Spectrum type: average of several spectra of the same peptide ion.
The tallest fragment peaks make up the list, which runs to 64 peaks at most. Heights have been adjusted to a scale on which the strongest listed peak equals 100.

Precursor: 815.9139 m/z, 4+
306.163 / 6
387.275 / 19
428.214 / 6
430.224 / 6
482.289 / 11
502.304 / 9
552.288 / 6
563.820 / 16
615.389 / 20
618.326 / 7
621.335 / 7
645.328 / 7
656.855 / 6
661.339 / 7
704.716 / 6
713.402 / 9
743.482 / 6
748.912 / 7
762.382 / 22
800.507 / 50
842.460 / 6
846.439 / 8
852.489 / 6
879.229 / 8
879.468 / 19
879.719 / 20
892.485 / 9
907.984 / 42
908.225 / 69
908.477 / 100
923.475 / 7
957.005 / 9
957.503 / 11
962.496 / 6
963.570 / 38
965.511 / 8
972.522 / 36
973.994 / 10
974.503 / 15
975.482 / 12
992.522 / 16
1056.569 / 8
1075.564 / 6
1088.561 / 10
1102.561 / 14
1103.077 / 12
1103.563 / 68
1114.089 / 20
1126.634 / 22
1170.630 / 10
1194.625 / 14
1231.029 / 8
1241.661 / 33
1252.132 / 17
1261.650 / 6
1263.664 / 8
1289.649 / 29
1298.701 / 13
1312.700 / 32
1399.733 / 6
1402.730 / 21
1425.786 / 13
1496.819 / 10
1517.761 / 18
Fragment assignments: 387.275 = y3 +LVR, 502.304 = y4 +D, 615.389 = y5 +L, 743.482 = y6 +K, 800.507 = y7 +G, 963.570 = y8 +Y, 482.289 = y8²⁺, 1126.634 = y9 +Y, 563.820 = y9²⁺, 1241.661 = y10 +D, 621.335 = y10²⁺, 1312.700 = y11 +A, 656.855 = y11²⁺, 1425.786 = y12 +L, 713.402 = y12²⁺, 1496.819 = y13 +A, 748.912 = y13²⁺, 892.485 = y15²⁺ +TW, 957.005 = y16²⁺ +E, 992.522 = y17²⁺ +A, 1056.569 = y18²⁺ +K, 704.716 = y18³⁺, 1114.089 = y19²⁺ +D, 1170.630 = y20²⁺ +I, 1263.664 = y21²⁺ +W, 957.503 = y16²⁺ iso1
Candidate: FETPLM(ox)WIDKAETWALADYYGKLDLVR (prob. 95%)
PTMs: oxidation on M6
Calculated mass: 3259.6264 Da
Matched intensity: 37%
Cleavages seen: 18 of 26
Stretches of unproven order: F1-M6, T13-W14, L25-R27

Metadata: The sample under study is from Escherichia coli. The experiment used HCD for fragmentation.